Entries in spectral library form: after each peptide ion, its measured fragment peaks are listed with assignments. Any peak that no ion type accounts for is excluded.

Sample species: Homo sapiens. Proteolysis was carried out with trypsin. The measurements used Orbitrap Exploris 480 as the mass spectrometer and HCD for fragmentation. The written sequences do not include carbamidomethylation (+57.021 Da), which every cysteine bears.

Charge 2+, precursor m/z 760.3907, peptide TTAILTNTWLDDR
159.093|92 imm W
175.107|81 a2
175.121|162 y1
185.093|398 b2-H2O
203.104|182 b2
215.139|122 int LT
256.129|831 b3-H2O
274.139|413 b3
290.147|323 y2
359.228|230 a4
387.223|226 b4
704.332|131 y5
805.378|159 y6
919.425|438 y7
1020.470|999 y8
1133.554|924 y9
1246.632|207 y10
1317.699|224 y11
Estimated probability: 99%

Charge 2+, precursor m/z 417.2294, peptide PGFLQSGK
120.081|162 imm F
127.086|195 a2
129.102|172 y1-H2O
130.086|92 y1-NH3
147.113|135 y1
155.081|470 b2
177.102|38 int GF-CO
186.123|56 y2-H2O
187.107|14 y2-NH3
198.088|26 int QS-H2O
204.134|138 y2
205.097|63 int GF
216.098|27 int QS
233.165|47 int FL-CO
242.150|95 int LQ
255.111|12 int QSG-H2O
261.159|32 int FL
273.120|21 int QSG
273.157|36 y3-H2O
274.154|33 a3
291.166|383 y3
302.149|230 b3
318.181|91 int GFL
329.181|20 int LQS
389.221|32 int FLQ
401.214|124 y4-H2O
402.198|174 y4-NH3
408.717|21 parent-NH3^2
415.233|58 b4
419.224|185 y4
446.240|20 int GFLQ
514.297|12 y5-H2O
532.309|229 y5
543.288|32 b5
662.355|13 y6-NH3
679.376|262 y6
718.387|43 y7-H2O
719.373|54 y7-NH3
736.397|999 y7
Estimated probability: 99%

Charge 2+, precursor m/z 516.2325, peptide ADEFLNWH
110.071|232 imm H
120.081|298 imm F
156.077|999 y1
159.076|567 a2
159.091|128 imm W
187.071|680 b2
217.082|71 int DE-CO
228.134|91 int LN
245.078|185 int DE
261.158|92 int FL
316.114|246 b3
324.146|132 y2-H2O
342.154|462 y2
375.205|136 int FLN
456.197|354 y3
569.283|302 y4
716.352|234 y5
960.421|120 y7
Estimated probability: 99%

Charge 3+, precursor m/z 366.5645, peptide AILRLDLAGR
157.133|454 a2
158.093|74 y1-NH3
175.118|84 y1
185.128|102 b2
215.113|33 y2-NH3
232.138|57 y2
303.177|77 y3
400.743|77 y7^2
416.264|132 y4
448.277|56 y8-H2O^2
457.282|999 y8^2
498.304|139 int LRLD
513.826|140 y9^2
644.373|98 y6
682.425|106 b6
Estimated probability: 99%

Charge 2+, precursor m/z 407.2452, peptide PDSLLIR
175.119|643 y1
213.088|458 b2
271.177|216 y2-NH3
272.124|335 a3
288.203|424 y2
401.287|999 y3
514.372|934 y4
Estimated probability: 98%